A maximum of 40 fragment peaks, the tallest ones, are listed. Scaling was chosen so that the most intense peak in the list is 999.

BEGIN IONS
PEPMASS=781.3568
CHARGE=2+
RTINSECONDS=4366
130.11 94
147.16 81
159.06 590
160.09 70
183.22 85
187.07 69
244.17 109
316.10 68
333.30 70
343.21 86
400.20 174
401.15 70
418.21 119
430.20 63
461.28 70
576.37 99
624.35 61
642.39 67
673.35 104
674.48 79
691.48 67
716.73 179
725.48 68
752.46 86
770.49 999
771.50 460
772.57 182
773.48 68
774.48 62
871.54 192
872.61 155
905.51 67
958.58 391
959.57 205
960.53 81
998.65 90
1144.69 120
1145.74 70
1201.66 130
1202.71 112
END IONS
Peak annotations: 461.28 = y3; 576.37 = y4; 770.49 = y6; 871.54 = y7; 958.58 = y8; 1144.69 = y9; 1201.66 = y10; 418.21 = b4; 691.48 = b6; 130.11 = y1-17; 316.10 = y2-17; 752.46 = y6-18; 343.21 = b3-18; 400.20 = b4-18; 147.16 = y1 or a2; 673.35 = y5 or b6-18; 159.06 = imm. W; 771.50 = y6 13C; 959.57 = y8 13C; 1145.74 = y9 13C; 1202.71 = y10 13C
Shortlist:
1) SSWGWSTPPDQWK [0.99]
Modifications: none
Elemental formula: C73H96N18O21
Monoisotopic mass: 1560.6997 Da
Precursor error: -0.4 ppm
Share of listed intensity explained: 72%
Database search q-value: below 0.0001
Protein match: MIR domain-containing protein (TGME49_228630, S8GFY7)
Position in protein: 291-303
Taxon: Toxoplasma gondii
Precursor neutral mass: 1560.699 Da
Order not fixed by the main ion series: S1-W3, Q11-K13

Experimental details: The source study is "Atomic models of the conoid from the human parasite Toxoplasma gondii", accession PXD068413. Derived from Toxoplasma gondii. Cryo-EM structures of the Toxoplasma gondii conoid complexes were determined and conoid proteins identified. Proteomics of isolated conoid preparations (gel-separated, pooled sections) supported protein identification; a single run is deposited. The protease here was trypsin. What were the spectra measured on? Orbitrap Eclipse. Fragment m/z values are accurate only to about 0.5.